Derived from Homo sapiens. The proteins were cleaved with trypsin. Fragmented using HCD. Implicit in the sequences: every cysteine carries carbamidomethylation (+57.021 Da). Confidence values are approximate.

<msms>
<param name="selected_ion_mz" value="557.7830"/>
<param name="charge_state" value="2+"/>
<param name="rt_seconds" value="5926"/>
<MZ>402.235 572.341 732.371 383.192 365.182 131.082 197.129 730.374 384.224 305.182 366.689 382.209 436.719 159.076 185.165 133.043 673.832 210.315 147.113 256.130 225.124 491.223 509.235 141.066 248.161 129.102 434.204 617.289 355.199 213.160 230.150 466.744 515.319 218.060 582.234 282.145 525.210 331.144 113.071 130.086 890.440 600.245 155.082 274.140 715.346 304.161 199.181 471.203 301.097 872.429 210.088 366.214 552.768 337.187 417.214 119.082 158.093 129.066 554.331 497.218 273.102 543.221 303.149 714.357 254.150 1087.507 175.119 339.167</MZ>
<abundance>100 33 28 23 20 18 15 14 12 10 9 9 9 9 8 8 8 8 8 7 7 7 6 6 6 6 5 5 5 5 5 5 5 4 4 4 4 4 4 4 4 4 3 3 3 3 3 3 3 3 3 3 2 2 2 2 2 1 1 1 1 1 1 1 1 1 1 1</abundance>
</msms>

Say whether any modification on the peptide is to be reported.
Modified: yes (cyclisation to pyroglutamate on the N-terminus).

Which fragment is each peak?
  147.113 y1 +K
  248.161 y2 +T
  305.182 y3 +G
  402.235 y4 +P
  515.319 y5 +L
  572.341 y6 +G
  732.371 y7 +C
  366.689 y7^2
  417.214 y8^2 +T
  890.440 y9 +G
  225.124 b2 +[-17.0265]-QI
  282.145 b3 +G
  383.192 b4 +T
  543.221 b5 +C
  600.245 b6 +G
  129.102 y1-H2O
  130.086 y1-NH3
  230.150 y2-H2O
  384.224 y4-H2O
  554.331 y6-H2O
  714.357 y7-H2O
  715.346 y7-NH3
  872.429 y9-H2O
  436.719 y9-H2O^2
  365.182 b4-H2O
  525.210 b5-H2O
  582.234 b6-H2O
  197.129 a2
  254.150 a3
  355.199 a4
  131.082 internal-GT-CO
  141.066 internal-GT-H2O
  155.082 internal-PG
  159.076 internal-GT
  218.060 internal-CG
  256.130 internal-PGT
  331.144 internal-CGL
  133.043 imm(C(cam))

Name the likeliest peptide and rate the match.
[-17.0265]-QIGTCGLPGTK (confidence 0.99)

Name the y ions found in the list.
y1, y2, y3, y4, y5, y6, y7, y8 and y9.

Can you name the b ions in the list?
b2, b3, b4, b5 and b6.

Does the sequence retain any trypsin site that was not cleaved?
None were missed.